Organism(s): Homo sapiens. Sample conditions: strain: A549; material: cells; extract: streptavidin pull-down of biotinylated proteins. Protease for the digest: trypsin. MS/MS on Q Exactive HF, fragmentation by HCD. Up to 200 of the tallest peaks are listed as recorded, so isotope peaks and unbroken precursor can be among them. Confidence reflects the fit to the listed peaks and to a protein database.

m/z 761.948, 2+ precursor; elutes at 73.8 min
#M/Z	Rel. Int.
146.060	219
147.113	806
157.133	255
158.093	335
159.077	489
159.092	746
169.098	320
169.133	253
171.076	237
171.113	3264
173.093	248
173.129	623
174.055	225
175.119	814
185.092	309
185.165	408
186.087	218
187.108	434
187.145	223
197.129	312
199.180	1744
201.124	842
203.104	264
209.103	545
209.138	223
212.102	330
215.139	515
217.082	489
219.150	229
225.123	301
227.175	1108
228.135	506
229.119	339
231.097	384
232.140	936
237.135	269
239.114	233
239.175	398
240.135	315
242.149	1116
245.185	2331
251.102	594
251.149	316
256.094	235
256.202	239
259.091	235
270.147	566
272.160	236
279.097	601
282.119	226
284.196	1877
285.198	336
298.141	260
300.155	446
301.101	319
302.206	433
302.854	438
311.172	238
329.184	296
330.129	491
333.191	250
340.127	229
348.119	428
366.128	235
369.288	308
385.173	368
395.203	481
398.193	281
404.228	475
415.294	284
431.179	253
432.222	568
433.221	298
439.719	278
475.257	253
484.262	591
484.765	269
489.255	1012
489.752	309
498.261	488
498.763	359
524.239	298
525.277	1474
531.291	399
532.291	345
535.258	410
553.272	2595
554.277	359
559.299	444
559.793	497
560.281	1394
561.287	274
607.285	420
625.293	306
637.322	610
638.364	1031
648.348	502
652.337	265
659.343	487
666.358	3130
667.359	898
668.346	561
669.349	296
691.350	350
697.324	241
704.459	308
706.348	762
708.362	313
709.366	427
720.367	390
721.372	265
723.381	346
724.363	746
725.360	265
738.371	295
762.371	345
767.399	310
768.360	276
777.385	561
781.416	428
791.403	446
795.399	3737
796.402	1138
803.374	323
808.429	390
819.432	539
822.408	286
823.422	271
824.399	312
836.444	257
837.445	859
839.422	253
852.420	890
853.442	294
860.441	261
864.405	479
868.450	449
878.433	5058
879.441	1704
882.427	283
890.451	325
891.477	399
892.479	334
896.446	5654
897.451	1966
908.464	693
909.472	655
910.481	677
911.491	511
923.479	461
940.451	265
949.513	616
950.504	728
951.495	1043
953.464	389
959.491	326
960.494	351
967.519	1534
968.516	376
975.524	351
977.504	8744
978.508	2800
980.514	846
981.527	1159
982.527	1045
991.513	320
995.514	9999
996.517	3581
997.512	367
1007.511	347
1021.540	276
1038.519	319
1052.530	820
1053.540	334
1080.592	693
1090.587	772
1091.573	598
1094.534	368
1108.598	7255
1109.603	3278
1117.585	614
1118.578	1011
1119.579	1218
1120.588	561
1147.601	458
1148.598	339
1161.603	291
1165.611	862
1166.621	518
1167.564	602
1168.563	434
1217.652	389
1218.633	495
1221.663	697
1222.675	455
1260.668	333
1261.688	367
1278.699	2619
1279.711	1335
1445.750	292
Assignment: SALSGHLETVILGLL
Match confidence: secure, 99%
Modified residues: none
Calculated monoisotopic mass: 1521.8766 Da
Bond coverage: 10 of 14
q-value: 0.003
Peptide ends: one end was not made by the enzyme
Peak identities:
m/z 159.077: b2
m/z 171.113: internal LG
m/z 173.129: internal LS-CO
m/z 201.124: internal LS
m/z 203.104: internal ET-CO
m/z 227.175: y2-H2O
m/z 231.097: internal ET
m/z 245.185: y2
m/z 251.149: internal HL
m/z 272.160: b3
m/z 282.119: internal SGH
m/z 284.196: y3-H2O
m/z 285.198: y3-H2O iso1
m/z 302.206: y3
m/z 329.184: internal ALSG
m/z 395.203: internal LSGH
m/z 415.294: y4
m/z 439.719: b9-H2O^2
m/z 489.255: b10-H2O^2
m/z 489.752: b10-H2O^2 iso1
m/z 498.261: b10^2
m/z 498.763: b10^2 iso1
m/z 525.277: a6
m/z 535.258: b6-H2O
m/z 553.272: b6
m/z 554.277: b6 iso1
m/z 638.364: a7
m/z 648.348: b7-H2O
m/z 666.358: b7
m/z 667.359: b7 iso1
m/z 767.399: a8
m/z 777.385: b8-H2O
m/z 795.399: b8
m/z 796.402: b8 iso1
m/z 868.450: a9
m/z 878.433: b9-H2O
m/z 879.441: b9-H2O iso1
m/z 896.446: b9
m/z 897.451: b9 iso1
m/z 967.519: a10
m/z 968.516: a10 iso1
m/z 977.504: b10-H2O
m/z 978.508: b10-H2O iso1
m/z 995.514: b10
m/z 996.517: b10 iso1
m/z 997.512: b10 iso2
m/z 1090.587: b11-H2O
m/z 1108.598: b11
m/z 1109.603: b11 iso1
m/z 1278.699: b13
m/z 1279.711: b13 iso1